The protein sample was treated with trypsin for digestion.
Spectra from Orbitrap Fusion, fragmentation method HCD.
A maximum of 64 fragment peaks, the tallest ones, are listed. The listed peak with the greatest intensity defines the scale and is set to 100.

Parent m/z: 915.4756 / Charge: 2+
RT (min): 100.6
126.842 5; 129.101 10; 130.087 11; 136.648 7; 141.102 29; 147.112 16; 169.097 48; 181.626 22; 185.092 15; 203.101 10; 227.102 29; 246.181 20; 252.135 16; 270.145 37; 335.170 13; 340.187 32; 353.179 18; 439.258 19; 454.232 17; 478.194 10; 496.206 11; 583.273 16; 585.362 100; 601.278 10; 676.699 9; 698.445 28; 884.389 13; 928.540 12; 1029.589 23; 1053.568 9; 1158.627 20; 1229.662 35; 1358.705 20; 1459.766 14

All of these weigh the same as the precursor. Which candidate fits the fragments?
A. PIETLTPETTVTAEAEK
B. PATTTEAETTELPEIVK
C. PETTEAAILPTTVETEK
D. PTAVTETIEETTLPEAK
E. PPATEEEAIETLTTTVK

PATTTEAETTELPEIVK, option B. Match counts for b and y ions: 2 for A, 13 for B, 2 for C, 2 for D and 2 for E.

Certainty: confident
Peak identities:
- y1, 147.112
- y2, 246.181
- y5, 585.362
- y6, 698.445
- y8, 928.540
- y9, 1029.589
- y10, 1158.627
- y11, 1229.662
- y12, 1358.705
- y13, 1459.766
- b2, 169.097
- b3, 270.145
- b6, 601.278
- y1-H2O, 129.101
- y1-NH3, 130.087
- b3-H2O, 252.135
- b4-H2O, 353.179
- b5-H2O, 454.232
- b6-H2O, 583.273
- a2, 141.102
- internal-TT-H2O, 185.092
- internal-TT, 203.101
- internal-PE, 227.102
- internal-ELP, 340.187
- internal-PEIV, 439.258